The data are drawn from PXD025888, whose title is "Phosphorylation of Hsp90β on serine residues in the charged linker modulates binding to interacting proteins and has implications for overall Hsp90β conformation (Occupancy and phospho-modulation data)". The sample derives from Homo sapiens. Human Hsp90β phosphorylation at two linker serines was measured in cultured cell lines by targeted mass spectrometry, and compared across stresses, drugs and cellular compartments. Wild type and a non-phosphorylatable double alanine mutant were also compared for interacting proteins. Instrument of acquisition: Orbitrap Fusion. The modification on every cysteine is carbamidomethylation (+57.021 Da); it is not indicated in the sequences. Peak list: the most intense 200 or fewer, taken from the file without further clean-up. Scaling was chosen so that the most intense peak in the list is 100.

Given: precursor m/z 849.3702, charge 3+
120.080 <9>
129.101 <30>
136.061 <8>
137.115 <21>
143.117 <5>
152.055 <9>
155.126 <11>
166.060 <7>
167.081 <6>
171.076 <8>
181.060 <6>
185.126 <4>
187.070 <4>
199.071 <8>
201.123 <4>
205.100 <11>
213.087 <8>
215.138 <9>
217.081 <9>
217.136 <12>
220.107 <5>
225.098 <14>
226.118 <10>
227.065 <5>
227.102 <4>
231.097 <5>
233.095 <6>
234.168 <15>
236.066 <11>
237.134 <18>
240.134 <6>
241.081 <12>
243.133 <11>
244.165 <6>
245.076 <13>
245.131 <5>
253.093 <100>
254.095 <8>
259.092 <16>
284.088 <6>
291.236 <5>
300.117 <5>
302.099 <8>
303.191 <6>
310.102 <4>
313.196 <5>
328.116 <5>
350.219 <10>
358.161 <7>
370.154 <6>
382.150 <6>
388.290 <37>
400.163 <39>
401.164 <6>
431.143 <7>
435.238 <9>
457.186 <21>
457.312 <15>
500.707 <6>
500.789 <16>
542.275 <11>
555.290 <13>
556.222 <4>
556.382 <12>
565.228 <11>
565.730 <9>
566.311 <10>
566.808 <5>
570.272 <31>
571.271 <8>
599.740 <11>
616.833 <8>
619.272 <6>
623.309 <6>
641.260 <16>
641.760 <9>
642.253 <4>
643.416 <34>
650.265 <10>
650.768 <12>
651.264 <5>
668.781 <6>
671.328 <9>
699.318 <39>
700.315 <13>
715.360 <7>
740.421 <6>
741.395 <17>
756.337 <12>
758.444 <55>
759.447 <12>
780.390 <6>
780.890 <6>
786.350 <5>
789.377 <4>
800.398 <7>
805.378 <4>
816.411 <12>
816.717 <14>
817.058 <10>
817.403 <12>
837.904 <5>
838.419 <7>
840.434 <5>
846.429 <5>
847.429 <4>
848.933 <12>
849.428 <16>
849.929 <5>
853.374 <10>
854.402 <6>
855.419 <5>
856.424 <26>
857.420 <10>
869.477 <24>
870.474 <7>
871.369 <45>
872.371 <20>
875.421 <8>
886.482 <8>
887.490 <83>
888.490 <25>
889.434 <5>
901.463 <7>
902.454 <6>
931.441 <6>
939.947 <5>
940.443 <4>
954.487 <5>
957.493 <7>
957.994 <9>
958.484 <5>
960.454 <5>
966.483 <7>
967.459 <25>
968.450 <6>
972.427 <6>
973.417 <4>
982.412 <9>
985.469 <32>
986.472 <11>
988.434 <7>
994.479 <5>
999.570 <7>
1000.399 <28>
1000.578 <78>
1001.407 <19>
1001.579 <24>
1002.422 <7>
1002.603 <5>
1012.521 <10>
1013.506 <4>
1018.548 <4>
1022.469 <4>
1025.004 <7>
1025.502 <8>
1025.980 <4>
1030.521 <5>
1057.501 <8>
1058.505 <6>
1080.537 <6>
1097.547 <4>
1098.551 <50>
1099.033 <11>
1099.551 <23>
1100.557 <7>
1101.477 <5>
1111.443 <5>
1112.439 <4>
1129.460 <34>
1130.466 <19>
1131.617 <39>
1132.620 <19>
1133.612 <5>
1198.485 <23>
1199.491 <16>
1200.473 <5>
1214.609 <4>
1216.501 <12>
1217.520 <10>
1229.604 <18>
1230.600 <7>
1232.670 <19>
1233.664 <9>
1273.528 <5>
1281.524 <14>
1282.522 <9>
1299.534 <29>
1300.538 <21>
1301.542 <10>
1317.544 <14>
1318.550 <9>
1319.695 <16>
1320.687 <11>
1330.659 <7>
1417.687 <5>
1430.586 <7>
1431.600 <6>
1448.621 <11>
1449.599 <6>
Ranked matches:
* DHFGLEGDEESTMLEDSVS(ph)PK(+8)K(+8), secure, 99%
Calculated monoisotopic mass: 2545.0902 Da | Matched intensity: 75% | Cleavages seen: 19 of 21 | From protein: Talin-1 (TLN1, Q9Y490) | Stretches of unproven order: D1-H2, S17-V18
Peak assignments:
m/z 120.080: Imm-F
m/z 137.115: y1-H2O
m/z 155.126: y1
m/z 187.070: internal EG
m/z 199.071: internal ES-H2O
m/z 205.100: internal FG
m/z 215.138: internal LE-CO
m/z 217.081: internal ES
m/z 217.136: internal ML-CO
m/z 225.098: a2
m/z 227.065: internal DE-H2O
m/z 231.097: internal EE-CO
m/z 233.095: internal TM
m/z 234.168: internal PK(+8)
m/z 241.081: internal EE-H2O
m/z 243.133: internal LE
m/z 245.076: internal DE
m/z 245.131: internal ML
m/z 253.093: b2
m/z 254.095: b2 isotope
m/z 259.092: internal EE
m/z 284.088: internal EGD-H2O
m/z 291.236: y2
m/z 302.099: internal EGD
m/z 358.161: internal LED
m/z 382.150: b3-H2O
m/z 388.290: y3
m/z 400.163: b3
m/z 401.164: b3 isotope
m/z 431.143: internal EGDE
m/z 457.186: b4
m/z 457.312: y4-H3PO4
m/z 500.707: b9++
m/z 500.789: y9-H3PO4++
m/z 542.275: a5
m/z 555.290: y4
m/z 556.222: b10-H2O++
m/z 556.382: y5-H3PO4
m/z 565.228: b10++
m/z 565.730: b10++ isotope
m/z 566.311: y10-H3PO4++
m/z 566.808: y10-H3PO4++ isotope
m/z 570.272: b5
m/z 571.271: b5 isotope
m/z 599.740: b11-H2O++
m/z 616.833: y11-H3PO4++
m/z 643.416: y6-H3PO4
m/z 650.265: b12-H2O++
m/z 650.768: b12-H2O++ isotope
m/z 651.264: b12-H2O++ 2nd isotope
m/z 671.328: a6
m/z 699.318: b6
m/z 700.315: b6 isotope
m/z 741.395: y6
m/z 756.337: b7
m/z 758.444: y7-H3PO4
m/z 759.447: y7-H3PO4 isotope
m/z 789.377: y14-H3PO4++
m/z 816.717: p-H3PO4+++
m/z 817.058: p-H3PO4+++ isotope
m/z 817.403: p-H3PO4+++ 2nd isotope
m/z 838.419: y7-H2O
m/z 853.374: b8-H2O
m/z 856.424: y7
m/z 857.420: y7 isotope
m/z 871.369: b8
m/z 872.371: b8 isotope
m/z 875.421: y16-H3PO4++
m/z 887.490: y8-H3PO4
m/z 888.490: y8-H3PO4 isotope
m/z 939.947: y17-H3PO4++
m/z 940.443: y17-H3PO4++ isotope
m/z 967.459: y8-H2O
m/z 968.450: y8-NH3
m/z 972.427: a9
m/z 973.417: a9 isotope
m/z 982.412: b9-H2O
m/z 985.469: y8
m/z 986.472: y8 isotope
m/z 1000.399: b9
m/z 1000.578: y9-H3PO4
m/z 1001.407: b9 isotope
m/z 1001.579: y9-H3PO4 isotope
m/z 1002.422: b9 2nd isotope
m/z 1025.004: y19-H3PO4++
m/z 1025.502: y19-H3PO4++ isotope
m/z 1080.537: y9-H2O
m/z 1098.551: y9
m/z 1099.551: y9 isotope
m/z 1100.557: y9 2nd isotope
m/z 1111.443: b10-H2O
m/z 1112.439: b10-H2O isotope
m/z 1129.460: b10
m/z 1130.466: b10 isotope
m/z 1131.617: y10-H3PO4
m/z 1132.620: y10-H3PO4 isotope
m/z 1133.612: y10-H3PO4 2nd isotope
m/z 1198.485: b11-H2O
m/z 1199.491: b11-H2O isotope
m/z 1216.501: b11
m/z 1217.520: b11 isotope
m/z 1229.604: y10
m/z 1230.600: y10 isotope
m/z 1232.670: y11-H3PO4
m/z 1233.664: y11-H3PO4 isotope
m/z 1299.534: b12-H2O
m/z 1300.538: b12-H2O isotope
m/z 1301.542: b12-H2O 2nd isotope
m/z 1317.544: b12
m/z 1318.550: b12 isotope
m/z 1319.695: y12-H3PO4
m/z 1320.687: y12-H3PO4 isotope
m/z 1330.659: y11
m/z 1417.687: y12
m/z 1430.586: b13-H2O
m/z 1431.600: b13-H2O isotope
m/z 1448.621: b13